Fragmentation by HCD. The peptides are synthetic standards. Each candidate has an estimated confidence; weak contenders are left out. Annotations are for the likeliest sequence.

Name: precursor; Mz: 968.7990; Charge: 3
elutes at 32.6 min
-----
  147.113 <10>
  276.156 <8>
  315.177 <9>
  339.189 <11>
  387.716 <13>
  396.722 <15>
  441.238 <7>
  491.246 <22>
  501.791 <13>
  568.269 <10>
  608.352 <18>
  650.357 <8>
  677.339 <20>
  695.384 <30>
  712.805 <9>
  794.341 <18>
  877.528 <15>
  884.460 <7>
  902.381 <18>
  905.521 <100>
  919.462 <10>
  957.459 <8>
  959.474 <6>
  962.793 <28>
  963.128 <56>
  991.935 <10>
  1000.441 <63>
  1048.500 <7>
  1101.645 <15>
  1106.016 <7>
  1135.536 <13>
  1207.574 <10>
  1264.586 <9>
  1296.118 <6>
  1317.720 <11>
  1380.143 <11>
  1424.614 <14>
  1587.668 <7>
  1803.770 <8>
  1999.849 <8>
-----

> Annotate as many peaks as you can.
| m/z | ion |
|---|---|
| 147.113 | y1 +K |
| 276.156 | y2 +E |
| 491.246 | y4 +SQ |
| 919.462 | y7 +NKW |
| 1048.500 | y8 +E |
| 1135.536 | y9 +S |
| 568.269 | y9++ |
| 1264.586 | y10 +E |
| 1424.614 | y11 +C(cam) |
| 712.805 | y11++ |
| 1587.668 | y12 +Y |
| 794.341 | y12++ |
| 902.381 | y14++ +SE |
| 1000.441 | y16++ +PV |
| 315.177 | b3 +RAS |
| 608.352 | b6 +PPV |
| 695.384 | b7 +S |
| 396.722 | b8++ +P |
| 905.521 | b9 +I |
| 501.791 | b10++ +P |
| 1101.645 | b11 +V |
| 1317.720 | b13 +SE |
| 1207.574 | b21++ |
| 991.935 | y16-NH3++ |
| 339.189 | b7-H2O++ |
| 387.716 | b8-H2O++ |
| 650.357 | b13-H2O++ |
| 1106.016 | b20-NH3++ |
| 877.528 | a9 |
| 962.793 | precursor-H2O+++ |
| 963.128 | precursor-NH3+++ |

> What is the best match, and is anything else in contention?
RASPPVSPIPVSEYC(cam)ESENKWSQEK [near certain]

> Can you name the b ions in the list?
b3, b6, b7, b8, b9, b10, b11, b13 and b21.

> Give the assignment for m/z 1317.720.
mz=1317.720; ion=b13; description=the first 13 residues (RASPPVSPIPVSE), charge 1+

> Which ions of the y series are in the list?
y1, y2, y4, y7, y8, y9, y10, y11, y12, y14 and y16.